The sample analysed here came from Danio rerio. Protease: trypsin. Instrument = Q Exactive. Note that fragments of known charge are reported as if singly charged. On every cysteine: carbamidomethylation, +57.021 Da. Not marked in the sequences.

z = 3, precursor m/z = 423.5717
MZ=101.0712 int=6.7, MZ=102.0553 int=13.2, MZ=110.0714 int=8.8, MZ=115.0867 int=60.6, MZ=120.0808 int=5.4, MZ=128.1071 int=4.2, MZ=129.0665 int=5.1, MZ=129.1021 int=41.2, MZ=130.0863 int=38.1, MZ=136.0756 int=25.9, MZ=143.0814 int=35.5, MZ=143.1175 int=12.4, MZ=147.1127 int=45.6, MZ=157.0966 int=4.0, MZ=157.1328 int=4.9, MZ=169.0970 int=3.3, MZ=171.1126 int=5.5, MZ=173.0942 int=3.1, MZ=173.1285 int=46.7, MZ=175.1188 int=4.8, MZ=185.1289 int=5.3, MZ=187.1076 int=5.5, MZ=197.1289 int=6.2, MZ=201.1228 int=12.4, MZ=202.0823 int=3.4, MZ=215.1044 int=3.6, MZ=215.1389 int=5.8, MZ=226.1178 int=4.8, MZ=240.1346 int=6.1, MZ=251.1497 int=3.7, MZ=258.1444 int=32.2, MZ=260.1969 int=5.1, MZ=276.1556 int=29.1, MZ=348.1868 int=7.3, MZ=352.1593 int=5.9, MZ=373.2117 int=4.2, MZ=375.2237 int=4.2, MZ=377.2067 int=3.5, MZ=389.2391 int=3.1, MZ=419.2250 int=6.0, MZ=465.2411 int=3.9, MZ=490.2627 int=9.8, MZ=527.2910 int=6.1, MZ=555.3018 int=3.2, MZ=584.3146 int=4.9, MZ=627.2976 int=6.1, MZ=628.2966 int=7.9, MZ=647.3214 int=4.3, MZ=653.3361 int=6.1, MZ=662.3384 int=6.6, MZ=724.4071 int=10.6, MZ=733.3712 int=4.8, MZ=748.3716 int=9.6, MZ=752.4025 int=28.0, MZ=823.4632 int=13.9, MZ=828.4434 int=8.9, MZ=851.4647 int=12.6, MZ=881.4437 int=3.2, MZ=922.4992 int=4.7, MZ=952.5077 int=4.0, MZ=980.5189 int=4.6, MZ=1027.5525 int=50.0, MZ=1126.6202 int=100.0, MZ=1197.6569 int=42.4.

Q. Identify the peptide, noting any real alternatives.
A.
1. AAVARAEGPAVEK (very strong, 98%)

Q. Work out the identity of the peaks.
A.
y1 147.1127
y2 276.1556
y3 375.2237
y10 1027.5525
y11 1126.6202
y12 1197.6569
b2 143.0814
y1-H2O 129.1021
y1-NH3 130.0863
y2-H2O 258.1444
y11-NH3++ 555.3018
a2 115.0867
internal AV-CO 143.1175
internal PA 169.0970
internal AV 171.1126
internal GPA 226.1178
Imm-E 102.0553